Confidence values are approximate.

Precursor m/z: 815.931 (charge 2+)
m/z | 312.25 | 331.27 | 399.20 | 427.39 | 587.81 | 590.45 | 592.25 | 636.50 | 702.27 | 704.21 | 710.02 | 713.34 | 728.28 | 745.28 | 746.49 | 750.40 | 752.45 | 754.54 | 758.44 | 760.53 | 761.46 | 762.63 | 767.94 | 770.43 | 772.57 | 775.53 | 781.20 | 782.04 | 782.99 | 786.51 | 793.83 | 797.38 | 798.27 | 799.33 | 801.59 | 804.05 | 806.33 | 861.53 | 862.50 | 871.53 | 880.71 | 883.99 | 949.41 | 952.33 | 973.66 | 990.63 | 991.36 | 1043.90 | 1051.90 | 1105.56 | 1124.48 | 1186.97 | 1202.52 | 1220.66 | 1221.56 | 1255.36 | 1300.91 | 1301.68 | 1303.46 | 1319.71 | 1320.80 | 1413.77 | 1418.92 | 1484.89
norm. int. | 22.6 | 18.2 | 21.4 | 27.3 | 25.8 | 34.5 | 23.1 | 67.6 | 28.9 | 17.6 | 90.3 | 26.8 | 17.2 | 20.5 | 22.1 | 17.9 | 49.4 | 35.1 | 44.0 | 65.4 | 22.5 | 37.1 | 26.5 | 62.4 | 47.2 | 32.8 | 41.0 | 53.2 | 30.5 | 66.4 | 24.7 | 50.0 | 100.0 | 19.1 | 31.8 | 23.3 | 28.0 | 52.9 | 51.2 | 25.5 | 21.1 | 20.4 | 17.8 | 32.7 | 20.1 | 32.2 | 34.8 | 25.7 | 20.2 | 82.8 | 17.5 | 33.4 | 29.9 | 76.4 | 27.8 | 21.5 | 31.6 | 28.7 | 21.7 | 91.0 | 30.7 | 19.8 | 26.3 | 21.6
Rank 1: IVVVDDETTNDVIAK
Match confidence: 99%
PTMs: none; Formula: C70H119N17O27; Calculated monoisotopic mass: 1629.8461 Da; Intensity explained: 36%; Cleavages seen: 10 of 14; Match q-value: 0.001
Labelled peaks: 331.27 -> y_3 | 760.53 -> y_7 | 861.53 -> y_8 | 990.63 -> y_9 | 1105.56 -> y_10 | 1220.66 -> y_11 | 1319.71 -> y_12 | 710.02 -> y_13^2 | 312.25 -> b_3 | 770.43 -> b_7 | 871.53 -> b_8 | 1413.77 -> b_13 | 1484.89 -> b_14 | 1202.52 -> y_11-H2O | 752.45 -> b_7-H2O | 761.46 -> y_7+i | 1221.56 -> y_11+i | 1320.80 -> y_12+i

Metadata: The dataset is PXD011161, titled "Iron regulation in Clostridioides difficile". Sample origin: Clostridioides difficile 050-P50-2011. The sample: material: cells (cytoplasmic proteome); genotype: wild type; treatment: low iron; dose: 0.2 µM iron; time: exponential growth phase; medium: Clostridium difficile minimal medium (CDMM). Protease: trypsin. MS instrument: LTQ Orbitrap Elite | fragmentation: CID. The fragment scans are low resolution (about ±0.5 m/z).